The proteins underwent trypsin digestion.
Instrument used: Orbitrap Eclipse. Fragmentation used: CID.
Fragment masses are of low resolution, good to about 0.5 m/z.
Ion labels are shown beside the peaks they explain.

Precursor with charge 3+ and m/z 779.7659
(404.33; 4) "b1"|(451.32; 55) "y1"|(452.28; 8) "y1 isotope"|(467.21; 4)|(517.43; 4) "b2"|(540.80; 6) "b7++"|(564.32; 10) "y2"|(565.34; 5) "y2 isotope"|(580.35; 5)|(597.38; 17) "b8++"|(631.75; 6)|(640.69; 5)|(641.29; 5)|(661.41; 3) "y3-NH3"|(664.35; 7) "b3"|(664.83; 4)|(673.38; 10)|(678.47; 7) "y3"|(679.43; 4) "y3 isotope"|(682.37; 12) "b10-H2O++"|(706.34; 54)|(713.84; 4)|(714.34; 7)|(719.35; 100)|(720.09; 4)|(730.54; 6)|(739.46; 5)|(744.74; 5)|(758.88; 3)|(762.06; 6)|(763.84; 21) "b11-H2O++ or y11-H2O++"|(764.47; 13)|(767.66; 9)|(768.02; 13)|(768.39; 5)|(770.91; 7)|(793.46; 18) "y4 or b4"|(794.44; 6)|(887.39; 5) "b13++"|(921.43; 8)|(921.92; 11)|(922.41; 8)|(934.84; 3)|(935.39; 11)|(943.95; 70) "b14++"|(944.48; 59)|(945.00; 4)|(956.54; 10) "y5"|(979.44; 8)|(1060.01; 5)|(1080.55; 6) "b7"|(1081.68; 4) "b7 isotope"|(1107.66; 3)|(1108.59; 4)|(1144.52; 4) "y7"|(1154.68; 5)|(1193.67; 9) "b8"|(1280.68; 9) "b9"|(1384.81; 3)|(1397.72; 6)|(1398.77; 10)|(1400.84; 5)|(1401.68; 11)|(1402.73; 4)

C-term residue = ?
That is lysine (K).

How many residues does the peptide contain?
15 residues in total.

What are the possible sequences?
(tmtpro)-VIFETGELSTYDNIK(tmtpro) [almost certain]

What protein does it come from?
Deoxyribose-phosphate aldolase (KY5_5046c, A0A291QF07), residues 183 to 197.